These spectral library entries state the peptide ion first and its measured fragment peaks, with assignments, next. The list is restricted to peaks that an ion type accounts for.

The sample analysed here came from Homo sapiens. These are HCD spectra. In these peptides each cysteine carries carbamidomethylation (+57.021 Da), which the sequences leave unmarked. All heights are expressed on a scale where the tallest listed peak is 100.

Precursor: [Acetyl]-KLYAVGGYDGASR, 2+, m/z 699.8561
136.075 [47] = immonium Y
143.118 [21] = a1
171.112 [20] = b1
175.119 [12] = y1
207.112 [10] = internal YA-CO
228.135 [7] = internal AVG
235.107 [10] = internal YA
244.092 [9] = internal DGA
245.123 [5] = y2-NH3
277.154 [7] = internal LY
284.196 [26] = b2
334.176 [6] = internal YAV
390.209 [68] = y4
505.239 [6] = y5
674.384 [44] = b6
725.319 [26] = y7
782.339 [100] = y8
881.412 [34] = y9
952.453 [38] = y10
1115.502 [18] = y11
Assignment confidence: 90%

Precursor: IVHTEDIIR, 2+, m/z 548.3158
110.073 [33] = immonium H
158.094 [2] = y1-NH3
175.120 [12] = y1
185.166 [26] = a2
209.142 [1] = internal VH-CO
213.161 [6] = b2
237.137 [8] = internal VH
239.116 [9] = internal HT
271.178 [2] = y2-NH3
288.205 [2] = y2
332.211 [4] = b3-H2O
338.184 [1] = internal VHT
346.126 [2] = internal TED
350.222 [22] = b3
401.290 [17] = y3
433.233 [70] = y7-H2O++
442.239 [100] = y7++
451.270 [2] = b4
459.212 [1] = internal TEDI
482.768 [14] = y8-H2O++
483.188 [4] = internal HTED
491.773 [12] = y8++
516.318 [9] = y4
539.311 [11] = p-H2O++
580.314 [1] = b5
627.350 [1] = y5-H2O
645.362 [21] = y5
695.340 [3] = b6
728.398 [3] = y6-H2O
746.410 [68] = y6
790.414 [1] = b7-H2O
808.424 [2] = b7
865.456 [5] = y7-H2O
883.470 [42] = y7
982.538 [3] = y8
Assignment confidence: 99%

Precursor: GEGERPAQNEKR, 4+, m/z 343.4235
101.071 [11] = immonium Q
102.055 [30] = immonium E
112.087 [5] = immonium R-NH3
143.597 [3] = y2-NH3++
159.077 [51] = a2
175.119 [14] = y1
187.071 [20] = b2
264.648 [3] = y4-H2O++
303.214 [12] = y2
329.168 [5] = y5-NH3++
333.521 [7] = y8+++
373.200 [3] = y6++
376.535 [5] = y9+++
395.542 [100] = y10+++
413.218 [5] = y7-NH3++
421.727 [17] = y7++
432.257 [9] = y3
491.266 [6] = y8-NH3++
499.776 [4] = y8++
528.287 [5] = y4-H2O
529.275 [9] = y4-NH3
546.301 [18] = y4
555.290 [5] = y9-H2O++
657.335 [3] = y11++
Assignment confidence: 90%

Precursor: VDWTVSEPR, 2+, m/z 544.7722
84.045 [9] = immonium E-H2O
102.055 [10] = immonium E
159.092 [100] = immonium W
173.128 [15] = internal TV-CO
175.121 [13] = y1
187.108 [17] = a2
201.123 [19] = internal TV
215.103 [20] = b2
217.082 [5] = internal SE
255.145 [12] = y2-NH3
260.139 [5] = internal WT-CO
270.123 [7] = internal WT-H2O
272.171 [67] = y2
274.119 [5] = internal DW-CO
288.134 [8] = internal WT
302.113 [6] = internal DW
401.217 [5] = y3
429.216 [7] = y7-NH3++
484.218 [8] = b4-H2O
488.245 [50] = y4
502.228 [5] = b4
587.316 [48] = y5
688.361 [72] = y6
874.438 [32] = y7
989.470 [21] = y8
Assignment confidence: 99%

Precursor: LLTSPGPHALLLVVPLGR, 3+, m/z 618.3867
155.082 [11] = internal PG
175.119 [29] = y1
185.165 [10] = internal LV-CO
199.181 [100] = a2
213.160 [10] = internal LV
215.139 [9] = internal LT
221.642 [10] = y4++
227.176 [50] = b2
235.120 [9] = internal PH
389.194 [8] = internal PGPH
425.251 [15] = y4-NH3
428.738 [8] = b9-H2O++
442.277 [75] = y4
460.231 [16] = internal PGPHA
541.346 [38] = y5
573.314 [15] = internal PGPHAL
640.415 [41] = y6
642.911 [8] = y12++
719.949 [65] = y14++
753.499 [37] = y7
763.465 [18] = y15++
813.989 [20] = y16++
866.583 [36] = y8
874.480 [10] = b9
979.667 [35] = y9
987.564 [13] = b10
1050.705 [30] = y10
1100.646 [9] = b11
1187.766 [9] = y11
1213.733 [7] = b12
1341.841 [8] = y13
Assignment confidence: 99%

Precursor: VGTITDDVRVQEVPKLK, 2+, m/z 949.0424
129.102 [33] = a2
130.086 [4] = y1-NH3
147.113 [10] = y1
157.097 [4] = b2
187.144 [4] = internal TI-CO
215.139 [4] = internal TI
226.155 [100] = internal PK
240.134 [10] = b3-H2O
242.186 [6] = y2-H2O
258.145 [20] = b3
260.197 [29] = y2
325.223 [11] = internal VPK
339.239 [23] = internal PKL
343.234 [6] = a4
353.218 [7] = b4-H2O
371.228 [4] = b4
388.292 [7] = y3
467.333 [5] = y4-H2O
485.344 [85] = y4
584.413 [9] = y5
598.379 [7] = y10++
648.329 [4] = b12-H2O++
655.894 [6] = y11++
657.339 [8] = b12++
861.991 [5] = y15-H2O++
862.491 [6] = y15-NH3++
866.985 [11] = b16-H2O++
875.988 [23] = b16++
899.507 [6] = y16++
940.038 [11] = p-H2O++
957.501 [5] = b9
1184.629 [7] = b11
1195.752 [8] = y10
1285.673 [8] = a12
1295.654 [4] = b12-H2O
1296.659 [4] = b12-H2O iso1
1310.773 [5] = y11
1313.670 [79] = b12
1384.743 [38] = a13
1394.730 [5] = b13-H2O
1412.739 [96] = b13
1425.799 [5] = y12
1526.843 [15] = y13
1637.886 [11] = b15
Assignment confidence: 99%